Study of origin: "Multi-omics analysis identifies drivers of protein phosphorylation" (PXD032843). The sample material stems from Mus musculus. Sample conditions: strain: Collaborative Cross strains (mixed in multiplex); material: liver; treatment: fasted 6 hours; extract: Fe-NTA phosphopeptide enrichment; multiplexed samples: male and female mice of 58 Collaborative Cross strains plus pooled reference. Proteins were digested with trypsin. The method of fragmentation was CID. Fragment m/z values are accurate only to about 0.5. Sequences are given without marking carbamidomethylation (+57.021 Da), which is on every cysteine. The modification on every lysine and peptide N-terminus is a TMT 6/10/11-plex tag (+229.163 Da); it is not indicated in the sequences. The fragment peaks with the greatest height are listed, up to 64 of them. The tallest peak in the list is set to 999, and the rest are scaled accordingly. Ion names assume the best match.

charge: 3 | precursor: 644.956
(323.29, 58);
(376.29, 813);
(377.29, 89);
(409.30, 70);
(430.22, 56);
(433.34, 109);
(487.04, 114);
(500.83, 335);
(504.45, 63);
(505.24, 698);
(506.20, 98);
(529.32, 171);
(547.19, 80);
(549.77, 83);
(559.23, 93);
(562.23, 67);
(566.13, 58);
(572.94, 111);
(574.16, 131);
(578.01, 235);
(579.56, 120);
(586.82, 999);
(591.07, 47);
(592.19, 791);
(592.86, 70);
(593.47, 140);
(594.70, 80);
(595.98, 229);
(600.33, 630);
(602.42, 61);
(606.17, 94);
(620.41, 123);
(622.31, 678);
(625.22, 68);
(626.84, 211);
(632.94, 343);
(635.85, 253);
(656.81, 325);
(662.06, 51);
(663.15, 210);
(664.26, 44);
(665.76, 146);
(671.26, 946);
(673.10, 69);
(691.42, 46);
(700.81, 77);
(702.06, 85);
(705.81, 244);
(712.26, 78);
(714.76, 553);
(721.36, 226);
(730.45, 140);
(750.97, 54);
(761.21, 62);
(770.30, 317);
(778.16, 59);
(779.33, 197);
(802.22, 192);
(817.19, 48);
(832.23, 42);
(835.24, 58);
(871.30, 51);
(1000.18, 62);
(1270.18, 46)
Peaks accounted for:
- y1 +K, 376.29
- y2 +E, 505.24
- y3 +S, 592.19
- y4 +A, 663.15
- y5 +D, 778.16
- y6 +G, 835.24
- y8^2 +S(+79.97)E, 566.13
- b2 +AE, 430.22
- b3 +E, 559.23
- b5 +GG, 673.10
- b6 +E, 802.22
- b8^2 +S(+79.97)E, 549.77
- b9^2 +G, 578.01
- b10 +D, 1270.18
- b10^2, 635.85
- b11^2 +A, 671.26
- b12^2 +S, 714.76
- b13^2 +E, 779.33
- y3-H2O, 574.16
- y5-NH3, 761.21
- b7-H3PO4, 871.30
- b8-H3PO4, 1000.18
- b8-H3PO4^2, 500.83
- b9-H3PO4^2, 529.32
- b10-H3PO4^2, 586.82
- b10-H2O^2, 626.84
- b11-H3PO4^2, 622.31
- b12-H3PO4^2, 665.76
- b12-H2O^2, 705.81
- b13-H3PO4^2, 730.45
- b13-H2O^2, 770.30
- y1 13C, 377.29
- y2 13C, 506.20
- y4 13C, 664.26
Suggested sequence: AEEGGES(+79.97)EGDASEK
Estimated confidence: 0.99
PTMs: phosphorylation on S7; Molecular formula: C69[13C]8H124N17[15N]2O36P; Intensity explained: 71%; Bond coverage: 10 of 13; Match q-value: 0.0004; From protein: 17S U2 SnRNP complex component HTATSF1 (Htatsf1, Q8BGC0); Residues: 435-448; Protein's organism: Mus musculus; Neutral mass: 1931.846 Da; Order not fixed by the main ion series: A1-E2, S7-E8